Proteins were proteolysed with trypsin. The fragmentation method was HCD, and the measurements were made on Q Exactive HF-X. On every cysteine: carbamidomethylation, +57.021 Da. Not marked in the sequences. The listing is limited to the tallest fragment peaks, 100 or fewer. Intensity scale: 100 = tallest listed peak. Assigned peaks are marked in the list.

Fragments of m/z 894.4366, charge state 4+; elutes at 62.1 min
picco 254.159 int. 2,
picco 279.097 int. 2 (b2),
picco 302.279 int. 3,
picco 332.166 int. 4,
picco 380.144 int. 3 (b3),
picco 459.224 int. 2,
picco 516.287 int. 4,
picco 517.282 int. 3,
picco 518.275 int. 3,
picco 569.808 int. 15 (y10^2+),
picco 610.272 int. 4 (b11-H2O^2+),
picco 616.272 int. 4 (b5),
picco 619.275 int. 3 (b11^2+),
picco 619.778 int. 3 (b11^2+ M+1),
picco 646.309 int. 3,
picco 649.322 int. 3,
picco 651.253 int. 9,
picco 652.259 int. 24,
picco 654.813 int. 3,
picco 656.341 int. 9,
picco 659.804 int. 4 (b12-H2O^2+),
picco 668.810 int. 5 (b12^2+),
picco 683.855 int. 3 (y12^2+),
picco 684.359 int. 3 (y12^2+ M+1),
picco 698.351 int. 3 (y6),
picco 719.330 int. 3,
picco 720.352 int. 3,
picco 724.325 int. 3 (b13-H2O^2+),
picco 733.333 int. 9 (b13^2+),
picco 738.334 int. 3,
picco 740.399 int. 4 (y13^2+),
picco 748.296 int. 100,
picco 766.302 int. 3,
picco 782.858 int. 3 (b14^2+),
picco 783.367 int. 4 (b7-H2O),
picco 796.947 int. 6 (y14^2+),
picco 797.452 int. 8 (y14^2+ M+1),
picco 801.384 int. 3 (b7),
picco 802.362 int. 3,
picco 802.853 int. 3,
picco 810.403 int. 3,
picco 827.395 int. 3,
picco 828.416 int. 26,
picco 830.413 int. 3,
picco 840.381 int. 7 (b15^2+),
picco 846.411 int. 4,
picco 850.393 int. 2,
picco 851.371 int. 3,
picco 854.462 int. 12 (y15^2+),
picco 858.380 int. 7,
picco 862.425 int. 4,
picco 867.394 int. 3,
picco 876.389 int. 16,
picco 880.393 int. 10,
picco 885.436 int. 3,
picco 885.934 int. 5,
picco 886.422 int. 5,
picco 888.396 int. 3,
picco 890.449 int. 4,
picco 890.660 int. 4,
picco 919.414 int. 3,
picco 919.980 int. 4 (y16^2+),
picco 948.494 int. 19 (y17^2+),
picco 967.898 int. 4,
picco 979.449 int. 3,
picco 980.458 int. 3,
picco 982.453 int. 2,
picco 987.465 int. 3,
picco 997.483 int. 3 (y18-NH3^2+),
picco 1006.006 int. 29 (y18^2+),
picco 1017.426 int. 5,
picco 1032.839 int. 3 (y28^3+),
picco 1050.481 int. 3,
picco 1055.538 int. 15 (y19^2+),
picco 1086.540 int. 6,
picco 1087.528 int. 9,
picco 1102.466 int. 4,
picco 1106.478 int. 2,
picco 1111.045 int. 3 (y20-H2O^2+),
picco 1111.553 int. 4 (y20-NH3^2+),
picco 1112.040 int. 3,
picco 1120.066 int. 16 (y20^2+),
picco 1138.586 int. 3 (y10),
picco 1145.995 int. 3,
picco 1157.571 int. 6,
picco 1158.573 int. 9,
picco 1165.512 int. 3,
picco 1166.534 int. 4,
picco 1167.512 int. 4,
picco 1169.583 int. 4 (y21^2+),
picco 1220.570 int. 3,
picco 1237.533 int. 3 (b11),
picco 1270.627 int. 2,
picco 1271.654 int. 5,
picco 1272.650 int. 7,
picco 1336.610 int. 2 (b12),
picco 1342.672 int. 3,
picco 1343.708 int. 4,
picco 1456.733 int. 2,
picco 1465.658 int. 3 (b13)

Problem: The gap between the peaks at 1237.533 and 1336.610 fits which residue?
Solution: The two peaks differ by 99.077; this matches valine (V), residue mass 99.068.

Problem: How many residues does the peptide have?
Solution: A total of 32 residues.

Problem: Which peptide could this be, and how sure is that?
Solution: {"YDTVHGKYDGTVEVDGMDLILDGQRVPTSHTR": "very strong, 99%"}

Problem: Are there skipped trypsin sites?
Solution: n = 2; after K7 and R25.

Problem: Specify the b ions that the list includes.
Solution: b2, b3, b5, b7, b11, b12, b13, b14 and b15.